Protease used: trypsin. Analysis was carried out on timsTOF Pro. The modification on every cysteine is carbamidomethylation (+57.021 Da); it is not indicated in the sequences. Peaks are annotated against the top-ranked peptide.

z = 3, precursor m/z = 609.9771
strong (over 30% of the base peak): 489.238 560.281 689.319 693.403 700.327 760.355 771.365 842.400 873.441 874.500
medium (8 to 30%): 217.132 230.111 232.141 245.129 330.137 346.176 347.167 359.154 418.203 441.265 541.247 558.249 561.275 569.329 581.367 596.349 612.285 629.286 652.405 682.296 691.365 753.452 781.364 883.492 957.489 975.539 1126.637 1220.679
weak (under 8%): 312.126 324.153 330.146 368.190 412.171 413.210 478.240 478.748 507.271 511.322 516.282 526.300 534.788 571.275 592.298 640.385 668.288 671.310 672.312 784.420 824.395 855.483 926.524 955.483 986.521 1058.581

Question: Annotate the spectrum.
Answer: y2 +GR = 232.141; y3 +D = 347.167; y4 +A = 418.203; y5 +A = 489.238; y5²⁺ = 245.129; y6 +A = 560.281; y7 +E = 689.319; y8 +A = 760.355; y9 +L = 873.441; y10 +L = 986.521; b3 +SAA = 230.111; b4 +E = 359.154; b6 +AQ = 558.249; b7 +A = 629.286; b8 +A = 700.327; b9 +A = 771.365; b10 +A = 842.400; b11 +L = 955.483; y3-NH3 = 330.137; y7-H2O = 671.310; y15-NH3²⁺ = 691.365; b10-H2O = 824.395

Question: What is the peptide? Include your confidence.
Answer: {"SAAEAQAAAALLAEAAADGR": "confident"}

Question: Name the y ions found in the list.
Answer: y2, y3, y4, y5, y6, y7, y8, y9 and y10.

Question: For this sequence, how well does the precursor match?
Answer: Theory gives m/z 609.9780; the error is then -1.5 ppm.

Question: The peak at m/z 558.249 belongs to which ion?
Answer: m/z 558.249 corresponds to b6, i.e. the first 6 residues (SAAEAQ), charge 1+.